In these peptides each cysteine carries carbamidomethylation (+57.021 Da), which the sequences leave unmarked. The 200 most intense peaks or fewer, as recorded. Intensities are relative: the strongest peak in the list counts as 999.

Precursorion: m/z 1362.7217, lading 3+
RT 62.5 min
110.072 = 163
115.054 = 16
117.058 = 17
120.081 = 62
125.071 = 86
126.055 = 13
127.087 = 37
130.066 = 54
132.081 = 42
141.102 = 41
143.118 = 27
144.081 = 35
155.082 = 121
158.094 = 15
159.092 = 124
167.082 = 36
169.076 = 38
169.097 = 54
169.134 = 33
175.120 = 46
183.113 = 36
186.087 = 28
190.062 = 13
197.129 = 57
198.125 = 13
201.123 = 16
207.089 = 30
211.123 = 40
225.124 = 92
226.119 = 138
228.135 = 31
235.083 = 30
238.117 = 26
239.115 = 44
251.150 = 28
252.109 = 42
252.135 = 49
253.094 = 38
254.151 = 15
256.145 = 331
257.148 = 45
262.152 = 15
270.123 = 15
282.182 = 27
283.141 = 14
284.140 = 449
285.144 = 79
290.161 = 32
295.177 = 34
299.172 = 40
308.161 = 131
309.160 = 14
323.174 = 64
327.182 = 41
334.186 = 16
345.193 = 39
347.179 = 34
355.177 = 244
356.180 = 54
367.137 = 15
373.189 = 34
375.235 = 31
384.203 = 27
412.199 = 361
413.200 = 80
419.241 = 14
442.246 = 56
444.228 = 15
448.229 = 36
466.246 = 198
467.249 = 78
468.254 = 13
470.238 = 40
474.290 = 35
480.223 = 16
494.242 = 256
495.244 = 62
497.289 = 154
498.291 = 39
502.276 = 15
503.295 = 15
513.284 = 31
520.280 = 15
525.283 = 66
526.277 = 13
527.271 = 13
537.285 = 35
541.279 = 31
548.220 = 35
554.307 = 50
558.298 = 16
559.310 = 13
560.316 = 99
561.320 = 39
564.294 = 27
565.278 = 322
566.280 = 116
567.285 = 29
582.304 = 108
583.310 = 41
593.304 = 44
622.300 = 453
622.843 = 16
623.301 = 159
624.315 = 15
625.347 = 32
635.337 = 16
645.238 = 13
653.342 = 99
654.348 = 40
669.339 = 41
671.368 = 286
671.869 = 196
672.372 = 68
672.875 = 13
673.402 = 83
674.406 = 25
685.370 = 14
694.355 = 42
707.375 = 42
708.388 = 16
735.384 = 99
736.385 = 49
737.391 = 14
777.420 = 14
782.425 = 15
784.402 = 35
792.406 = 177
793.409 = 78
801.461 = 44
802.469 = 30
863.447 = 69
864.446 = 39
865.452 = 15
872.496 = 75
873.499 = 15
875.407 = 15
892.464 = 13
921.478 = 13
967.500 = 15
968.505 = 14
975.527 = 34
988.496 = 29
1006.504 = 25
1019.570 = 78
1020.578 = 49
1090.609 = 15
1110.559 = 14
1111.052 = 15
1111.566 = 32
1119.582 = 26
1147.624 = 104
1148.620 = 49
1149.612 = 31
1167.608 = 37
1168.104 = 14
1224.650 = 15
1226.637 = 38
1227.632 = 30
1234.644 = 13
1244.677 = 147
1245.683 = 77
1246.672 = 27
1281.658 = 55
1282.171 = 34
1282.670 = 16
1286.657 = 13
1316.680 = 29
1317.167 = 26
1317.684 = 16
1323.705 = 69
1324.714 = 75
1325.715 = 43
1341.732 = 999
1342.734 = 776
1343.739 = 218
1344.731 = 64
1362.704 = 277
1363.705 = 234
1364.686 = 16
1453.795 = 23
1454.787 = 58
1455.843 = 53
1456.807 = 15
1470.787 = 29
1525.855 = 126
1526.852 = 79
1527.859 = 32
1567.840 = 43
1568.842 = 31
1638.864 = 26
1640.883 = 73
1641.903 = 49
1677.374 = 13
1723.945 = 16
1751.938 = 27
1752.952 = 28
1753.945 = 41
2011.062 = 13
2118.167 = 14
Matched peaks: 110.07 immonium H | 120.08 immonium F | 127.09 int. PG-CO | 141.10 int. PA-CO | 155.08 int. PG | 158.09 y1-NH3 | 159.09 immonium W | 169.10 int. PA | 169.13 int. VP-CO | 175.12 y1 | 183.11 a2 | 186.09 int. GQ | 197.13 int. VP | 201.12 int. LS | 226.12 int. PGA | 228.14 int. LN | 239.12 int. HT | 251.15 int. LH | 252.11 int. HN | 252.14 int. PPG | 253.09 int. DH | 256.15 int. PW-CO | 257.15 int. PW-CO iso1 | 262.15 y2 | 282.18 int. PAL | 284.14 int. PW | 285.14 int. PW iso1 | 299.17 int. QLG | 308.16 b3 | 323.17 int. PPGA | 355.18 int. PWA | 356.18 int. PWA iso1 | 367.14 int. DHN | 373.19 int. IGAM | 375.24 y3 | 412.20 int. PWAG | 413.20 int. PWAG iso1 | 419.24 int. PALH | 444.23 int. PGAFA | 466.25 a4 | 467.25 a4 iso1 | 468.25 a4 iso2 | 470.24 int. PPGAF | 480.22 int. NLDH | 494.24 b4 | 495.24 b4 iso1 | 503.30 y4 | 525.28 int. PWAGI | 537.29 a5 | 541.28 int. PPGAFA | 560.32 y5 | 561.32 y5 iso1 | 565.28 b5 | 566.28 b5 iso1 | 567.29 b5 iso2 | 582.30 int. PWAGIG | 583.31 int. PWAGIG iso1 | 622.30 b6 | 622.84 y12^2+ | 623.30 b6 iso1 | 671.37 y13^2+ | 671.87 y13^2+ iso1 | 672.37 y13^2+ iso2 | 672.88 y13^2+ iso3 | 673.40 y6 | 674.41 y6 iso1 | 735.38 b7 | 736.39 b7 iso1 | 737.39 b7 iso2 | 792.41 b8 | 793.41 b8 iso1 | 801.46 y7 | 802.47 y7 iso1 | 863.45 b9 | 864.45 b9 iso1 | 865.45 b9 iso2 | 872.50 y8 | 873.50 y8 iso1 | 1019.57 y9 | 1020.58 y9 iso1 | 1090.61 y10 | 1110.56 b21^2+ | 1111.05 b21^2+ iso1 | 1147.62 y11 | 1148.62 y11 iso1 | 1244.68 y12 | 1245.68 y12 iso1 | 1316.68 b25^2+ | 1323.71 y13-H2O | 1324.71 y13-NH3 | 1325.72 y38^3+ | 1341.73 y13 | 1342.73 y13 iso1 | 1343.74 y13 iso2 | 1344.73 y13 iso3 | 1453.80 y27-H2O^2+ | 1525.86 y15 | 1526.85 y15 iso1 | 1527.86 y15 iso2 | 1638.86 y31-H2O^2+ | 1640.88 y16 | 1723.95 y33-H2O^2+ | 1753.95 y17 | 2118.17 y20
Suggested sequence: (pyro)-QVPWAGIGAMPALHTLNLDHNLIDALPPGAFAQLGQLSR, 99%
Modifications: cyclisation to pyroglutamate on the N-terminus
Elemental formula: C186H289N51O51S
Precursor mass error: +3.0 ppm
Organism: Homo sapiens
Measured neutral mass: 4085.143 Da
Residues the ladder does not order: V2-P3, M10-D19, H20-N21

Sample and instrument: The specimen is from Homo sapiens. Protein cleavage by trypsin. The fragments were produced by HCD.